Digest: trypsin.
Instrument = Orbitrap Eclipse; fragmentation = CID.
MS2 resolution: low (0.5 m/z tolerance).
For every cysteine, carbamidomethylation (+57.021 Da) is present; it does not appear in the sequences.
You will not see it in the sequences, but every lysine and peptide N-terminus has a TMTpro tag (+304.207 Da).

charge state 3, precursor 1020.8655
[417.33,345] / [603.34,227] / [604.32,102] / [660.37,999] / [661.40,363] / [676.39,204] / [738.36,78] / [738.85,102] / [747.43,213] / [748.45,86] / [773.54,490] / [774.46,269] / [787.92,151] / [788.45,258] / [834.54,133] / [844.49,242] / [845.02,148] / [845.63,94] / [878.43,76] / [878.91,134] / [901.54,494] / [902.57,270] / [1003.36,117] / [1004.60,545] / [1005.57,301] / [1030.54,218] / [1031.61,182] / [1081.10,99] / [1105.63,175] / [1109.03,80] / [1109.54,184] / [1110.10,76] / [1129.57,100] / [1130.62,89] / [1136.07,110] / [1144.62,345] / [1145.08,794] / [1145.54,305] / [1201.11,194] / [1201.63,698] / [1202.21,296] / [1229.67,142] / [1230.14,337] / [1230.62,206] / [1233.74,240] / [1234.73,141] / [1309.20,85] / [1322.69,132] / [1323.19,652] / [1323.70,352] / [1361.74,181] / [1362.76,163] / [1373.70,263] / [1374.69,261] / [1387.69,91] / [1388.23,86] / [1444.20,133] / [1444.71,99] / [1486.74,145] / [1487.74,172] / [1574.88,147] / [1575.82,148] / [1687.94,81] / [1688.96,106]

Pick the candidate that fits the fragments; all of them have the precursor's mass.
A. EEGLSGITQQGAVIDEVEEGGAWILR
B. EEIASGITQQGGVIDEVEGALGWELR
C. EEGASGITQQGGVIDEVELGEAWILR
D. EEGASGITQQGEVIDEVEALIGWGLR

B, namely EEIASGITQQGGVIDEVEGALGWELR.

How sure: confident
Peak annotations:
y3 417.33
y4 603.34
y5 660.37
y6 773.54
y7 844.49
y8 901.54
y9 1030.54
y10 1129.57
y12 1373.70
y13 1486.74
b3 676.39
b4 747.43
b5 834.54
b7 1004.60
b8 1105.63
b9 1233.74
b10 1361.74
b12^2 738.36
b13 1574.88
b13^2 787.92
b14 1687.94
b19^2 1109.54
b20^2 1145.08
b21^2 1201.11
b22^2 1229.67
b23^2 1322.69
b24^2 1387.69
b25^2 1444.20
y4+i 604.32
y5+i 661.40
b4+i 748.45
y6+i 774.46
y8+i 902.57
b7+i 1005.57
y9+i 1031.61
y10+i 1130.62
b9+i 1234.73
b10+i 1362.76
y12+i 1374.69
b13+i 1575.82
b14+i 1688.96